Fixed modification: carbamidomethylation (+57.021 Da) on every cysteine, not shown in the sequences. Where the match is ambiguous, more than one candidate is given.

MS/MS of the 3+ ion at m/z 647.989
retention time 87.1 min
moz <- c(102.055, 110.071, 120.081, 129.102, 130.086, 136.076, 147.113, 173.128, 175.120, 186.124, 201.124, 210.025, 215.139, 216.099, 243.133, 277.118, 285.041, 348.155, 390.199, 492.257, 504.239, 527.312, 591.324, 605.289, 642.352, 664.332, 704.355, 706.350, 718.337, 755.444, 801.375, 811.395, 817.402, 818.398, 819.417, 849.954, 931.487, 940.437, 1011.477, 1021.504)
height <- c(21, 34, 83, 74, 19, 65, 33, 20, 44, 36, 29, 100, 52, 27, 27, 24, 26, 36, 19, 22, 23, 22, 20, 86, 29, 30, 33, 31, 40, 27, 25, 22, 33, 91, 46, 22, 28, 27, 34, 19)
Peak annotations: y(1) 147.11, y(3) 390.20, y(4) 504.24, y(5) 605.29, y(6) 704.36, y(7) 818.40, y(8) 931.49, b(2) 186.12, b(6) 664.33, b(7) 811.40, b(8) 940.44, b(9) 1011.48, y(1)-H2O 129.10, y(1)-NH3 130.09, y(7)-NH3 801.38, int. VT-CO 173.13, int. VT 201.12, int. TN 216.10, int. FE 277.12, int. FEA 348.16, immonium E 102.06, immonium F 120.08, immonium Y 136.08
Ranking:
1. GKYSEVFEAINVTNNEK [0.99]
Mods: none; Formula: C85H132N22O30; Monoisotopic mass: 1940.9480 Da; Share of listed intensity explained: 60%; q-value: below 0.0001; Precursor neutral mass: 1940.945 Da; Residues the ladder does not order: G1-K2, Y3-V6, N15-E16

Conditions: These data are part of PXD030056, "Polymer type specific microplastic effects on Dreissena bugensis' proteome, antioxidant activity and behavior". This sample is of Dreissena rostriformis bugensis origin. The sample: material: digestive gland. Cleavage enzyme: trypsin. Acquisition was done on Q Exactive HF-X.